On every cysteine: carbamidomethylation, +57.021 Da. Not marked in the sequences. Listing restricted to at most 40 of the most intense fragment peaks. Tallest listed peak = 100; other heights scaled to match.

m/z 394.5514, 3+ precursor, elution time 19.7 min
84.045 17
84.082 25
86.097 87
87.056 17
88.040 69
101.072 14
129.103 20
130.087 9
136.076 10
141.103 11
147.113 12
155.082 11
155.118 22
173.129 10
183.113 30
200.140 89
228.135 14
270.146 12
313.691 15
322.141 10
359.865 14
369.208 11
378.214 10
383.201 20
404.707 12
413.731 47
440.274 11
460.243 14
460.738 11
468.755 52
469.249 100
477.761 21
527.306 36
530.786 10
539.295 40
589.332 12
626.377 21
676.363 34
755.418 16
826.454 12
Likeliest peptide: NLQAQ(+0.98)VSHRK (99%)
Chemical formula: C49H84N18O16 | Precursor mass error: +0.9 ppm | Explained intensity: 65% | Order taken from the database: N1-L2, H8-R9
Identified fragments: [(469.249, "y8-NH3(2+)"), (200.140, "a2"), (86.097, "immonium L/I"), (468.755, "y8-H2O(2+)"), (413.731, "y7(2+)"), (527.306, "y4"), (84.082, "immonium K-NH3"), (477.761, "y8(2+)"), (626.377, "y5"), (129.103, "y1-H2O"), (87.056, "a1"), (84.045, "immonium Q-NH3"), (755.418, "y6"), (313.691, "y5(2+)"), (101.072, "immonium Q"), (228.135, "b2"), (826.454, "y7"), (147.113, "y1"), (369.208, "y6-H2O(2+)"), (440.274, "y3"), (378.214, "y6(2+)"), (130.087, "y1-NH3")]

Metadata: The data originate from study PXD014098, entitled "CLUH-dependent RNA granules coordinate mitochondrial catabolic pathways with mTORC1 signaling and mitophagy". Species: Mus musculus. Sample details: material: primary hepatocytes; genotype: liver-specific Cluh knockout. The sample was digested using trypsin. For these measurements the instrument was Q Exactive and fragmentation was done by HCD.